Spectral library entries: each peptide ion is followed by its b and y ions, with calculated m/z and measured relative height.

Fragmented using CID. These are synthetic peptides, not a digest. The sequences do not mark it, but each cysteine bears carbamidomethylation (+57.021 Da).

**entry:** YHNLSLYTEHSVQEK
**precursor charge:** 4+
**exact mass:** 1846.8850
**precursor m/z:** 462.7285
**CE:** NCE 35
          peak            m/z  интенсивность      отнесение
-----------------------------------------------------------
             1       147.1128              1             y1
             2       208.0899              1          b3^2+
             3       243.1293              1          y6^3+
             4       252.1448              1          y4^2+
             5       264.6319              1          b4^2+
             6       276.1554              1             y2
             7       286.1435              1          y7^3+
             8       295.6609              1          y5^2+
             9       301.1295              1             b2
            10       308.1479             20          b5^2+
            11       319.8260              1          y8^3+
            12       364.6899             14          b6^2+
            13       374.1805             25          y9^3+
            14       404.2140              1             y3
            15       411.8752             11         y10^3+
            16       415.1725              3             b3
            17       428.7116              5          y7^2+
            18       440.8859              5         y11^3+
            19       446.2216              6          b7^2+
            20       449.2106              3         b11^3+
            21       478.5805              1         y12^3+
            22       479.2354             26          y8^2+
            23       482.2334              1         b12^3+
            24       496.7455              1          b8^2+
            25       503.2824              1             y4
            26       516.5948              1         y13^3+
            27       528.2565              6             b4
            28       560.7671            100          y9^2+
            29       561.2667            100          b9^2+
            30       562.2812              5         y14^3+
            31       567.9338              1         b14^3+
            32       590.3144              1             y5
            33       615.2885              9             b5
            34       617.3091             57         y10^2+
            35       660.8251              8         y11^2+
            36       673.3122              1         b11^2+
            37       717.3672              1         y12^2+
            38       722.8464              1         b12^2+
            39       727.3734              1             y6
            40       728.3726              6             b6
            41       856.4159              1             y7
            42       891.4359              1             b7
//

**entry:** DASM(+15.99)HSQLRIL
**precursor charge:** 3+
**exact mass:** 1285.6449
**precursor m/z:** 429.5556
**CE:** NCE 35
          peak            m/z  интенсивность      отнесение
-----------------------------------------------------------
             1       132.1019              1             y1
             2       187.0713             12             b2
             3       201.1472              1          y3^2+
             4       245.1860              1             y2
             5       257.6892              1          y4^2+
             6       274.1034              1             b3
             7       279.6025              1          b5^2+
             8       321.7185              1          y5^2+
             9       323.1185              1          b6^2+
            10       365.2345              2          y6^2+
            11       387.1478              1          b7^2+
            12       401.2871              4             y3
            13       421.1388             16             b4
            14       433.7640              2          y7^2+
            15       443.6898              1          b8^2+
            16       507.2817              8          y8^2+
            17       514.3712              5             y4
            18       521.7404              1          b9^2+
            19       550.7977            100          y9^2+
            20       558.1977              1             b5
            21       578.2824              3         b10^2+
            22       586.3162              2         y10^2+
            23       642.4297              1             y5
            24       645.2297              1             b6
            25       729.4617              1             y6
            26       773.2883              1             b7
            27       866.5207              1             y7
            28      1013.5561              1             y8
//

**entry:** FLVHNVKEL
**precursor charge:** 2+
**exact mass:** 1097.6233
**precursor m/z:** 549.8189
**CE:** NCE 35
          peak            m/z  интенсивность      отнесение
-----------------------------------------------------------
             1       249.1472              1          b4^2+
             2       261.1445             35             y2
             3       261.1598             35             b2
             4       306.1686              1          b5^2+
             5       355.7029              1          b6^2+
             6       360.2282              5             b3
             7       370.2085             12          y6^2+
             8       389.2395             14             y3
             9       419.7427             55          y7^2+
            10       419.7503             55          b7^2+
            11       476.2847             10          y8^2+
            12       484.2716            100          b8^2+
            13       488.3079              6             y4
            14       497.2871             13             b4
            15       602.3508             20             y5
            16       611.3300             10             b5
            17       710.3984             45             b6
            18       739.4097             43             y6
            19       838.4781             58             y7
            20       838.4934             58             b7
            21       951.5622              1             y8
            22       967.5359              2             b8
//

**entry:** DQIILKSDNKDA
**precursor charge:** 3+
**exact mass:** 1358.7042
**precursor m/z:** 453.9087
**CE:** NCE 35
          peak            m/z  интенсивность      отнесение
-----------------------------------------------------------
             1       167.0921              1          y3^2+
             2       205.0819              1             y2
             3       224.1135              1          y4^2+
             4       244.0928             28             b2
             5       325.1430              1          y6^2+
             6       333.1768              1             y3
             7       356.2236              2          b6^2+
             8       357.1768             10             b3
             9       389.1905              7          y7^2+
            10       445.7325             14          y8^2+
            11       447.2198              1             y4
            12       457.2531              1          b8^2+
            13       470.2609              3             b4
            14       502.2746             84          y9^2+
            15       514.2745              2          b9^2+
            16       558.8166            100         y10^2+
            17       562.2467              1             y5
            18       578.3220              1         b10^2+
            19       583.3450              2             b5
            20       622.8459              1         y11^2+
            21       635.8355              3         b11^2+
            22       649.2787              5             y6
            23       711.4399              1             b6
            24       777.3737              1             y7
            25       798.4720              1             b7
            26       890.4578              1             y8
            27       913.4989              1             b8
            28      1003.5419              1             y9
            29      1027.5419              1             b9
//

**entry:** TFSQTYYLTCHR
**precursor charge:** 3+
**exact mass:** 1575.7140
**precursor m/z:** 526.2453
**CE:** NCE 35
          peak            m/z  интенсивность      отнесение
-----------------------------------------------------------
             1       175.1190              3             y1
             2       249.1234            100             b2
             3       287.1317              6          y4^2+
             4       312.1779              4             y2
             5       336.1554              5             b3
             6       343.6738              7          y5^2+
             7       425.2054             10          y6^2+
             8       464.2140              4             b4
             9       472.2085             17             y3
            10       506.7371             18          y7^2+
            11       557.2609             36          y8^2+
            12       565.2617              3             b5
            13       573.2562             30             y4
            14       621.2902             27          y9^2+
            15       664.8062              9         y10^2+
            16       686.3403             25             y5
            17       701.8085              4         b11^2+
            18       728.3250              3             b6
            19       849.4036              7             y6
            20       891.3883              3             b7
            21      1004.4724              1             b8
            22      1012.4669              2             y7
            23      1105.5200              1             b9
            24      1113.5146              2             y8
//

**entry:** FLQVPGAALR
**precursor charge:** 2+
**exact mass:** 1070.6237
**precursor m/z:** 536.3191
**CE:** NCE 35
          peak            m/z  интенсивность      отнесение
-----------------------------------------------------------
             1       175.1190              4             y1
             2       244.1530              5          y5^2+
             3       261.1598             10             b2
             4       288.2030              3             y2
             5       292.6794              5          y6^2+
             6       342.2136              1          y7^2+
             7       359.2401              6             y3
             8       389.2183             33             b3
             9       406.2429             15          y8^2+
            10       430.2773              3             y4
            11       487.2987              7             y5
            12       488.2867             63             b4
            13       584.3515            100             y6
            14       585.3395             26             b5
            15       642.3610              1             b6
            16       683.4199             28             y7
            17       713.3981              4             b7
            18       784.4352              2             b8
            19       811.4785             22             y8
            20       897.5193              3             b9
            21       924.5625              3             y9
//

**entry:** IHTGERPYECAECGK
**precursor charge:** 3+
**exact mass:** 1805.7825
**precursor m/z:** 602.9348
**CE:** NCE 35
          peak            m/z  интенсивность      отнесение
-----------------------------------------------------------
             1       176.6026              1          b3^2+
             2       204.1343              1             y2
             3       205.1133              1          b4^2+
             4       247.1074              1          y4^2+
             5       251.1503             28             b2
             6       282.6259              1          y5^2+
             7       347.6852              2          b6^2+
             8       352.1979              4             b3
             9       362.6413              1          y6^2+
            10       364.1649              3             y3
            11       396.2116              1          b7^2+
            12       409.2194              1             b4
            13       427.1626              1          y7^2+
            14       477.7432              1          b8^2+
            15       493.2075              6             y4
            16       508.6942              1          y8^2+
            17       538.2620              1             b5
            18       542.2645              2          b9^2+
            19       557.2206              1          y9^2+
            20       564.2446              2             y5
            21       622.2798              1         b10^2+
            22       635.2712              5         y10^2+
            23       694.3631              1             b6
            24       699.7925              1         y11^2+
            25       724.2753              1             y6
            26       728.3032             37         y12^2+
            27       778.8270            100         y13^2+
            28       791.4158              2             b7
            29       802.3350              1         b13^2+
            30       847.3565              1         y14^2+
            31       853.3179              1             y7
            32       954.4792              1             b8
            33      1016.3812              1             y8
            34      1083.5217              1             b9
            35      1113.4340              1             y9
            36      1269.5350              1            y10
//